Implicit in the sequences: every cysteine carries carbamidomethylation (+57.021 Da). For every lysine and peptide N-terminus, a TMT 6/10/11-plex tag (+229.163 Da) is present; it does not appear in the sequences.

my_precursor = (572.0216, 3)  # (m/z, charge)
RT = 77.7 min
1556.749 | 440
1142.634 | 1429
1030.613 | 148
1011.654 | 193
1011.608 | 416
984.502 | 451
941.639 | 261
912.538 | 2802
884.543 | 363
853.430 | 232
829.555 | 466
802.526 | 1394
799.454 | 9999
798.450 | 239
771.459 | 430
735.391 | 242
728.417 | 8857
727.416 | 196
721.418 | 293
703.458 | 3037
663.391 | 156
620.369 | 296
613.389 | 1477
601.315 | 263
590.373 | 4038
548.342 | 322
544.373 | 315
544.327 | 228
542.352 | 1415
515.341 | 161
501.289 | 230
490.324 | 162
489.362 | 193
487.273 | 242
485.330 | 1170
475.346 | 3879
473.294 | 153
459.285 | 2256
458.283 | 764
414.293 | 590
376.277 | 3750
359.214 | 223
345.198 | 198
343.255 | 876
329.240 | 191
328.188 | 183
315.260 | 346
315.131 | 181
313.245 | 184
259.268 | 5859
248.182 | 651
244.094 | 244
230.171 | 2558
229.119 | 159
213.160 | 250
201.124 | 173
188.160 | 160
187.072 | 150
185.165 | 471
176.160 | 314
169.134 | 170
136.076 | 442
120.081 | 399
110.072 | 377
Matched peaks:
y1 +K 376.28
y2 +V 475.35
y3 +D 590.37
y4 +L 703.46
y5 +V 802.53
b1 +I 343.26
b2 +A 414.29
b3 +A 485.33
b4 +G 542.35
b5 +A 613.39
b6 +D 728.42
b7 +A 799.45
b8 +I 912.54
b9 +V 1011.61
a1 315.26
a7 771.46
a8 884.54
internal IV-CO 185.17
internal AD 187.07
internal LD-CO 201.12
internal IV 213.16
internal LD 229.12
internal GAD 244.09
internal AGAD 315.13
internal VLD 328.19
intact tag 230.17
Peptide: IAAGADAIVLDVK (prob. 0.99)
Mods: only the fixed ones | Protein match: Pyrimidine-nucleoside phosphorylase (pdp, P39142) | Location: 189-201 | Taxon: Bacillus subtilis | Observed mass: 1713.043 Da

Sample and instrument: The sample analysed here came from Bacillus subtilis PY79. Experimental condition: strain: PY79; material: mature spores; extract: high pH reversed-phase peptide fraction; fraction: 4. Proteins were subjected to digestion with trypsin. Analysis was carried out on Orbitrap Fusion.